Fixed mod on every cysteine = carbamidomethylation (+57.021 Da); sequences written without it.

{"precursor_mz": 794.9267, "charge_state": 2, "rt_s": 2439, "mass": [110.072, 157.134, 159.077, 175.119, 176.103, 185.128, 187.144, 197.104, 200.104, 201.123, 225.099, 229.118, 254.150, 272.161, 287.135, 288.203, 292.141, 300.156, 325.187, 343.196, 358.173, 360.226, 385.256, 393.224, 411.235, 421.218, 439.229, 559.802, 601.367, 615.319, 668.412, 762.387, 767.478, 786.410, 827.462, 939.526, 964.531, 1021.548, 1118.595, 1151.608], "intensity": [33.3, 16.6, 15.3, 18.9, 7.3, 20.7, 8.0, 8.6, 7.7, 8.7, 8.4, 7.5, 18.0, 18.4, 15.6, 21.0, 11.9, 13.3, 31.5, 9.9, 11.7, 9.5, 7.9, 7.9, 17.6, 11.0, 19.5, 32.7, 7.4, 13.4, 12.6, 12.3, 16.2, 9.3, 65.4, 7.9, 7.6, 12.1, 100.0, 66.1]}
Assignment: ALSAQPGHPEALELR (0.99)
Theoretical neutral mass: 1587.8369 Da
Precursor mass error: +1.2 ppm
Source protein: Tetratricopeptide repeat protein (MXAN_3438, Q1D6T8)
Position in protein: 1108-1122
Protein's organism: Myxococcus xanthus
Residues whose order the peaks leave open: A1-L2, G7-H8, P9-E10, A11-E13
Ions assigned:
1118.595: y10+
827.462: y7+
110.072: imm. H
559.802: y10++
325.187: b4-H2O+
288.203: y2+
185.128: b2+
175.119: y1+
272.161: b3+
254.150: b3-H2O+
157.134: a2+
287.135: int SAQ
159.077: int SA
615.319: y11-NH3++
762.387: b8+
1021.548: y9+
292.141: int PGH
421.218: b9-H2O++
343.196: b4+
786.410: prec-NH3++
201.123: int LS
200.104: int AQ
601.367: y5+

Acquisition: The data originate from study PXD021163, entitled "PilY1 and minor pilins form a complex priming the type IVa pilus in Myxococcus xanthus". Sample species: Myxococcus xanthus DK 1622. Cleavage enzyme: trypsin. Recorded on Q Exactive.